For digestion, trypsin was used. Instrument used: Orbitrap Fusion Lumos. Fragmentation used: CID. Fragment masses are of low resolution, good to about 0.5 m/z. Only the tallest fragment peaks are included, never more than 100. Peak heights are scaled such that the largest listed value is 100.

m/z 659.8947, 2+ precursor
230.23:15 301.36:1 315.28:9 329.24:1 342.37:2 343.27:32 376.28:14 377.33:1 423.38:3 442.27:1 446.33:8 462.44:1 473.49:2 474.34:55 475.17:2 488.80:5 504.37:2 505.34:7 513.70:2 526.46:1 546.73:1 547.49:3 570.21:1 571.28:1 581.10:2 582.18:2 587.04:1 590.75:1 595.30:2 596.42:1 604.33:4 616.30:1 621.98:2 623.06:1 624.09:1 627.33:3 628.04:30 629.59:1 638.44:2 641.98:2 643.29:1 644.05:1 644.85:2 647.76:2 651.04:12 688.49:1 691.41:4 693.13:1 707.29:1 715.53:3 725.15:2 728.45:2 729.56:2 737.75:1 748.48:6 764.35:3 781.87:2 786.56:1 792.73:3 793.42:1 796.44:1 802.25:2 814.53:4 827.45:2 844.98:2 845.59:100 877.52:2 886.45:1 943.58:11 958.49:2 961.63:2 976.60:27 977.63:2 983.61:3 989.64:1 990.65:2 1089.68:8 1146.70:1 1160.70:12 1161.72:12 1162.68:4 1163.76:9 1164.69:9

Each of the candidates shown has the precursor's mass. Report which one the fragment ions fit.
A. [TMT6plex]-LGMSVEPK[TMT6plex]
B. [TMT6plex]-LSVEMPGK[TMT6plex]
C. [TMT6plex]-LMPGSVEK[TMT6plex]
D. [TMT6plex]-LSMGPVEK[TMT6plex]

Select C ([TMT6plex]-LMPGSVEK[TMT6plex]). Match counts for b and y ions: 6 for A, 6 for B, 16 for C and 9 for D.

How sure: very high
Ion assignments: a1 (315.28) | b1 (343.27) | y1 (376.28) | y1 13C (377.33) | y6++ (423.38) | a2 (446.33) | b2 (474.34) | b2 13C (475.17) | y7++ (488.80) | y2 (505.34) | y3 (604.33) | precursor-H2O++ (651.04) | y4 (691.41) | b5 (715.53) | y5 (748.48) | b6 (814.53) | y6-H2O (827.45) | y6 (845.59) | b7 (943.58) | y7 (976.60) | y7 13C (977.63)